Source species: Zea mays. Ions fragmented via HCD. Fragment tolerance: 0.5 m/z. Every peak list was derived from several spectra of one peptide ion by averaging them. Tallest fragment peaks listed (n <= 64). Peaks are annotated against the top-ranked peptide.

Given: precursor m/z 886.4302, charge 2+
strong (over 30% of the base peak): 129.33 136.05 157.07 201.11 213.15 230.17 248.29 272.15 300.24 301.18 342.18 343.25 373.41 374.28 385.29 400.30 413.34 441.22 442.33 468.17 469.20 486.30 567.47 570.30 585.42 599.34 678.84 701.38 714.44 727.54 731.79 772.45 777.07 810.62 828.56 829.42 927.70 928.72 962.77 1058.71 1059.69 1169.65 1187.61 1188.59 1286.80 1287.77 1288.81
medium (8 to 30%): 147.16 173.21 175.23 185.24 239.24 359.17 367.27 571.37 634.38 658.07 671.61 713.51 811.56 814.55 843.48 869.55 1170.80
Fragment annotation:
147.16  y1+
248.29  y2+
385.29  y3+
599.34  y5+
727.54  y7+
828.56  y8+
927.70  y9+
1058.71  y10+
1187.61  y11+
1286.80  y12+
814.55  y15++
486.30  b5+
585.42  b6+
714.44  b7+
367.27  y3-H2O+
928.72  y9+ isotope
1059.69  y10+ isotope
1188.59  y11+ isotope
1287.77  y12+ isotope
Best hit: GSPDEVEMVTGATIHTK (almost certain, 99%)
Calculated monoisotopic mass: 1770.8458 Da
Explained intensity: 37%
Cleavages seen: 11 of 16
Order not shown by the fragments: G1-S2, P3-E5, G11-A12, T13-I14